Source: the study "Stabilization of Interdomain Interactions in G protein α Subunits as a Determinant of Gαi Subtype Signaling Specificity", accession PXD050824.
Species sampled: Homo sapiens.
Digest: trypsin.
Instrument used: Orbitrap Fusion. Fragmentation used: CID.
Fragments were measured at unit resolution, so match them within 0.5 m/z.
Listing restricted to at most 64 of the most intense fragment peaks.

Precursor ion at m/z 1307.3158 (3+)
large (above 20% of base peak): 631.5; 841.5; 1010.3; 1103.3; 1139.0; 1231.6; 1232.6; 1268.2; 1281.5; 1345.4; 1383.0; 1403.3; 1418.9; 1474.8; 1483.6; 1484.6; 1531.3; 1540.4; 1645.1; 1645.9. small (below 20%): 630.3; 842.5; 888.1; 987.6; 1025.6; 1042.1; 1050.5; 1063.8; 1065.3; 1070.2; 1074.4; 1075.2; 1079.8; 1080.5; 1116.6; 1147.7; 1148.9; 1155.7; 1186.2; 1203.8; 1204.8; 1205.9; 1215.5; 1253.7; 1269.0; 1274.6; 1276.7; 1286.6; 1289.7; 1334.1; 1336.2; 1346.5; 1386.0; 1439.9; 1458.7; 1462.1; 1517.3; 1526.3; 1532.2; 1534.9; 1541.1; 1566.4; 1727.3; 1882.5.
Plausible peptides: {"(tmt)-AEVTEEVEDGK(tmt)EEDEEEETENSLPIPASK(tmt)": "secure"}
Modifications: a TMT 6/10/11-plex tag on the N-terminus, a TMT 6/10/11-plex tag on K11 and a TMT 6/10/11-plex tag on K29; Monoisotopic mass: 3918.9202 Da; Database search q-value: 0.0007; From protein: STE20-like serine/threonine-protein kinase (SLK, Q9H2G2); Residues: 309-337; Observed mass: 3918.926 Da; Order taken from the database: A1-T4, E5-V7, G10-E12, E13-D14, T19-E20, N21-S22, P24-I25, P26-K29
Peak assignments: 630.3 -> b4; 631.5 -> y4; 841.5 -> y6; 842.5 -> y6 isotope; 888.1 -> b12^2; 987.6 -> b7; 1010.3 -> b14^2; 1074.4 -> b15^2; 1116.6 -> b8; 1139.0 -> b16^2; 1155.7 -> y9; 1203.8 -> b17^2; 1231.6 -> b9; 1232.6 -> b9 isotope; 1268.2 -> b18^2; 1345.4 -> y20^2; 1383.0 -> b20^2; 1386.0 -> y11; 1474.8 -> b22-H2O^2; 1483.6 -> b22^2; 1531.3 -> b23-H2O^2; 1540.4 -> b23^2; 1645.9 -> b11 or y25^2